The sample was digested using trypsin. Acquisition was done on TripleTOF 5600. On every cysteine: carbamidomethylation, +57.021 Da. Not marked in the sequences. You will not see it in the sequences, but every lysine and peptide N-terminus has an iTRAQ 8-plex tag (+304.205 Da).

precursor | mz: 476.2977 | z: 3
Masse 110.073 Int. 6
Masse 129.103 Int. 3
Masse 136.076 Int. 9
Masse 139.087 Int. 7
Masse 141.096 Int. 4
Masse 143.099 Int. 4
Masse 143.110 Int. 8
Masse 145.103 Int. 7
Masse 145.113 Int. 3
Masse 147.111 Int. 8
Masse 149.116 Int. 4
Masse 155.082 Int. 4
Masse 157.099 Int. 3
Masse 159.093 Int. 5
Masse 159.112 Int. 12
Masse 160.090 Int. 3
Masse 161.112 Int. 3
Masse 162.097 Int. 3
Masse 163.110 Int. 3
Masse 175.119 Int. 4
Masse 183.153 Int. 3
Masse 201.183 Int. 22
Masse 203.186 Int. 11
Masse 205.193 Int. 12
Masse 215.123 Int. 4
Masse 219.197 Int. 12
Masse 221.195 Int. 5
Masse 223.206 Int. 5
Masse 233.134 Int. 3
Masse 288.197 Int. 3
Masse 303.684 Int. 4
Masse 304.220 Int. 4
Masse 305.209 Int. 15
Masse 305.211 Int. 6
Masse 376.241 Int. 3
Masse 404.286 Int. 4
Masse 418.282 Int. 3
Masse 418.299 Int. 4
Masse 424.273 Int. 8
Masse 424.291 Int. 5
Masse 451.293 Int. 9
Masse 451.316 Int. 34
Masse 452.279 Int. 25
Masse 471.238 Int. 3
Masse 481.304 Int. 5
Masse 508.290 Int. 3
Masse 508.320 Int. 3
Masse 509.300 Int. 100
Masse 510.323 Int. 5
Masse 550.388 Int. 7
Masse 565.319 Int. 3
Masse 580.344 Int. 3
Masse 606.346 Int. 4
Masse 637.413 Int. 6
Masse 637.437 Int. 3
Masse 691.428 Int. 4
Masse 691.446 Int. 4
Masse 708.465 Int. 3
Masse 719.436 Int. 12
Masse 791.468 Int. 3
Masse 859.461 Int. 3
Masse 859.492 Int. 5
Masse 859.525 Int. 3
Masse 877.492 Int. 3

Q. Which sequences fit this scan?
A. FGPLASVK [0.99]

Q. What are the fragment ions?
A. [(155.08, "GP internal"), (305.21, "whole tag"), (424.29, "a1"), (451.29, "y6-NH3++"), (451.32, "y1"), (452.28, "b1"), (481.30, "a2"), (509.30, "b2"), (550.39, "y2"), (606.35, "b3"), (637.41, "y3"), (691.43, "y4-NH3"), (708.47, "y4"), (719.44, "b4"), (859.49, "b6-H2O"), (877.49, "b6")]

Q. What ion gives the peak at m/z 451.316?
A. Assignment for m/z 451.316: y1, i.e. the last residue (K), charge 1+.

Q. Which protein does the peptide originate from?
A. U2 snRNP associated SURP domain containing (U2SURP, A0ABI7XU80), residues 297 to 304.

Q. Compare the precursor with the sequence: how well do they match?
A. m/z (calc) = 476.3008; error = -6.5 ppm.

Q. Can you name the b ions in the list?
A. b1, b2, b3, b4 and b6.